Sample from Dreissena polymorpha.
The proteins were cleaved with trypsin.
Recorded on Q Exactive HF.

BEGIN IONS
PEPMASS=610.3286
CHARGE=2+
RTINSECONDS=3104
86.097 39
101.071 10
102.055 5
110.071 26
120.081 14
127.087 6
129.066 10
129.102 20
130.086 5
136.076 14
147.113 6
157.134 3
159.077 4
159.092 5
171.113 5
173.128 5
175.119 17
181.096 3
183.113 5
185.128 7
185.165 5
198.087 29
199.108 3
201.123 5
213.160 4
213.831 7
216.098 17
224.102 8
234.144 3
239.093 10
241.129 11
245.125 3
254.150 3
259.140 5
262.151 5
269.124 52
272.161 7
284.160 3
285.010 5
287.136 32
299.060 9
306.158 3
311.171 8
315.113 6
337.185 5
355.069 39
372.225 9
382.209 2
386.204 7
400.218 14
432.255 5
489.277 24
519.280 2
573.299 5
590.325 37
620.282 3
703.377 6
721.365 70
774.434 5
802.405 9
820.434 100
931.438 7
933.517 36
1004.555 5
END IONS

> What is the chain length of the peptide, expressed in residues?
Residues: 13.

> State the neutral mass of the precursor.
1218.643 Da, i.e. (m/z − 1.00728) × 2.

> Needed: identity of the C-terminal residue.
Residue: arginine (R).

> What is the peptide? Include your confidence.
GASAIVMTGGLSR [almost certain]

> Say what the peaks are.
y8+ = 820.434 | y7+ = 721.365 | b4-H2O+ = 269.124 | immonium L/I = 86.097 | y6+ = 590.325 | y9+ = 933.517 | b4+ = 287.136 | b3-H2O+ = 198.087 | y5+ = 489.277 | y1+ = 175.119 | b3+ = 216.098 | b5+ = 400.218 | a2+ = 101.071 | b2+ = 129.066 | a5+ = 372.225 | internal-AI = 185.128 | internal-SAI = 272.161 | internal-GL = 171.113 | a4+ = 259.140 | internal-LS-H2O = 183.113 | y4+ = 432.255 | internal-LS = 201.123 | internal-IV-CO = 185.165 | internal-LS-CO = 173.128 | y6-NH3+ = 573.299 | y10+ = 1004.555 | y2+ = 262.151 | internal-IV = 213.160 | internal-AS = 159.077 | internal-SAI-H2O = 254.150 | y2-NH3+ = 245.125 | internal-AI-CO = 157.134 | b5-H2O+ = 382.209

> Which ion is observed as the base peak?
m/z 820.434: y8+, the last 8 residues (VMTGGLSR), charge 1+.

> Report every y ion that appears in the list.
y1, y2, y4, y5, y6, y7, y8, y9 and y10.

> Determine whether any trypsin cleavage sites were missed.
No.

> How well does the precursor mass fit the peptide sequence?
Against the calculated m/z of 610.3268, the error is +2.9 ppm.